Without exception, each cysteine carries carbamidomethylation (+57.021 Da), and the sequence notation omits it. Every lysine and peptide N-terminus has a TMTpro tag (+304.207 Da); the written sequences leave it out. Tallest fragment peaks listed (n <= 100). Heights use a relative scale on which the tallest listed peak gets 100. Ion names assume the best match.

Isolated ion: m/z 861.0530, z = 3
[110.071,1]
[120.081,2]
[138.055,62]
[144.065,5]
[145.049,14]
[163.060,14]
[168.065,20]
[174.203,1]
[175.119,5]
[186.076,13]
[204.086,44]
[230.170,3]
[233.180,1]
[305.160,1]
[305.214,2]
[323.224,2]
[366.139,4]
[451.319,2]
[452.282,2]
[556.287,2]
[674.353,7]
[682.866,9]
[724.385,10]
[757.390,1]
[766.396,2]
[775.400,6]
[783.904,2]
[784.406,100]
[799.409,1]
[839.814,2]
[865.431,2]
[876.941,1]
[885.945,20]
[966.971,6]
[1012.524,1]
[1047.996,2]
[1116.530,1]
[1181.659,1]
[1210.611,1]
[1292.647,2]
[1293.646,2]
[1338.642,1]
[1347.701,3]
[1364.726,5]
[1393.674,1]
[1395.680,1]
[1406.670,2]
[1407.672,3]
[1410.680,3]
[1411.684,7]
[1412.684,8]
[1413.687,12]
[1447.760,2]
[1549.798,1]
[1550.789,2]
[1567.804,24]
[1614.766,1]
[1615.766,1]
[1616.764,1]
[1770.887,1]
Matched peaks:
- 175.119: y_1
- 556.287: y_4
- 799.409: y_7
- 452.282: b_1
- 305.160: y_2-NH3
- 724.385: y_6-H2O
- 138.055: HexNAc fragment
- 144.065: HexNAc fragment
- 168.065: HexNAc-2H2O
- 186.076: HexNAc-H2O
- 204.086: HexNAc
- 366.139: HexHexNAc
- 682.866: Y0++
- 784.406: Y1++
- 885.945: Y2++
- 966.971: Y3++
- 1047.996: Y4++
- 1364.726: Y0
- 1567.804: Y1
- 1770.887: Y2
- 120.081: Imm-F
- 305.214: whole tag
Hits:
* FN[+1216.4229]GSVSFFR - probable, 90%
Chemical formula: C104[13C]7H170N16[15N]2O51
Precursor mass error: -2.6 ppm
Backbone bonds with an ion: 4 of 8
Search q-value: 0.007
From protein: Microfibril-associated glycoprotein 4 (MFAP4, P55083)
Residues: 86-94
Species: Homo sapiens
Measured neutral mass: 2580.137 Da
Order not fixed by the main ion series: G3-V5, S6-F8

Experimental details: The sample analysed here came from Homo sapiens. The proteins underwent trypsin digestion. Acquisition: HCD on Orbitrap Exploris 480.